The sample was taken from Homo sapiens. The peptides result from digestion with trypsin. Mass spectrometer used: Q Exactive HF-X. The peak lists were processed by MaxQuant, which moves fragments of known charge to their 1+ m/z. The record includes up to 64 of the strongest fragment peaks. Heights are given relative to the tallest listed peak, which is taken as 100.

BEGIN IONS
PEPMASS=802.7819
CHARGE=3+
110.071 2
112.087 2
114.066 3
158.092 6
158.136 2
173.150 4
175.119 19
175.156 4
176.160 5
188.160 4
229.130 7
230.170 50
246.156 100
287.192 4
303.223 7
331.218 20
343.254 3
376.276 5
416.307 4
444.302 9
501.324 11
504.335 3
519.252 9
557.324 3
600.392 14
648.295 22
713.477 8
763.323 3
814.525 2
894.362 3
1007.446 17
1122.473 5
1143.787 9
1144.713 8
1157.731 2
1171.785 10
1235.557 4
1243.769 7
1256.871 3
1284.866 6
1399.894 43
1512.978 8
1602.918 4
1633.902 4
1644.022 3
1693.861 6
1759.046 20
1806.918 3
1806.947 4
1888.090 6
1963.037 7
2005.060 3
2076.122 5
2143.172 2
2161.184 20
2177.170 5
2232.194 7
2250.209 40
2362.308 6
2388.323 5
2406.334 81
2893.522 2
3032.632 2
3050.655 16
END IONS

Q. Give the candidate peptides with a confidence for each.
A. [+229.1629]-TIGVITK[+229.1629]LDLMDEGTDAR
Estimated probability: 0.99

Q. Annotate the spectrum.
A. [(112.087, "immonium R-NH3"), (158.092, "y1-NH3"), (175.119, "y1"), (229.130, "y2-NH3"), (230.170, "whole tag"), (246.156, "y2"), (303.223, "a1"), (331.218, "b1"), (416.307, "a2"), (444.302, "b2"), (501.324, "b3"), (519.252, "y5"), (600.392, "b4"), (648.295, "y6"), (713.477, "b5"), (763.323, "y7"), (814.525, "b6"), (894.362, "y8"), (1007.446, "y9"), (1122.473, "y10"), (1143.787, "a7"), (1171.785, "b7"), (1235.557, "y11"), (1256.871, "a8"), (1284.866, "b8"), (1399.894, "b9"), (1512.978, "b10"), (1644.022, "b11"), (1693.861, "y13"), (1759.046, "b12"), (1806.947, "y14"), (1888.090, "b13"), (1963.037, "y16"), (2076.122, "y17"), (2143.172, "b16-H2O"), (2161.184, "b16"), (2406.334, "precursor")]

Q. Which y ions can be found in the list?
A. y1, y2, y5, y6, y7, y8, y9, y10, y11, y13, y14, y16 and y17.

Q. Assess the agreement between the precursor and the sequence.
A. That is an error of -0.1 ppm, since the calculated m/z is 802.7820.